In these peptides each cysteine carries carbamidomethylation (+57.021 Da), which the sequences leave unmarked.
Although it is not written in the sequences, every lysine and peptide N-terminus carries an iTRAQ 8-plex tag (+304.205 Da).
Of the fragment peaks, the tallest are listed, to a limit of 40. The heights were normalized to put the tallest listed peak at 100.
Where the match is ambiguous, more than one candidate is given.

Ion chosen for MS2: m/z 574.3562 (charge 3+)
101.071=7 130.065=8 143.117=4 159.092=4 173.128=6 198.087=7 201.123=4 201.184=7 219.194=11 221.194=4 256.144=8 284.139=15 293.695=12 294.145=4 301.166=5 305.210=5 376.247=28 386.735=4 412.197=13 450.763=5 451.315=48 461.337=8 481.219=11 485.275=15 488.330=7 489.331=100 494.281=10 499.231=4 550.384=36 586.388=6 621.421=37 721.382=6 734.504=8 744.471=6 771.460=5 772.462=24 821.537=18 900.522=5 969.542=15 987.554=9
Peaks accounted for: 451.315 -> y(1)+ +K | 550.384 -> y(2)+ +V | 621.421 -> y(3)+ +A | 734.504 -> y(4)+ +L | 821.537 -> y(5)+ +S | 376.247 -> b(1)+ +A | 489.331 -> b(2)+ +L | 586.388 -> b(3)+ +P | 772.462 -> b(4)+ +W | 900.522 -> b(5)+ +Q | 987.554 -> b(6)+ +S | 969.542 -> b(6)-H2O+ | 461.337 -> a(2)+ | 744.471 -> a(4)+ | 173.128 -> SL-CO internal | 201.123 -> SL internal | 256.144 -> PW-CO internal | 284.139 -> PW internal | 412.197 -> PWQ internal | 499.231 -> PWQS internal | 101.071 -> imm(Q) | 159.092 -> imm(W) | 305.210 -> intact tag
Proposed sequence: ALPWQSLAVK - 0.99
Molecular formula: C67[13C]14H133N19[15N]2O19
Calculated mass: 1720.0497 Da
Error: -1.7 ppm
Bond coverage: 9 of 9
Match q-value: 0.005
Precursor neutral mass: 1720.047 Da
Order not shown by the fragments: none

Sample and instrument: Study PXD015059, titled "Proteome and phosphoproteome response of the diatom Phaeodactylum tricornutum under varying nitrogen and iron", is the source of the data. Sampled organism(s): Phaeodactylum tricornutum. Conditions of this sample: material: cells. Protease used: trypsin. Instrument: LTQ Orbitrap Velos.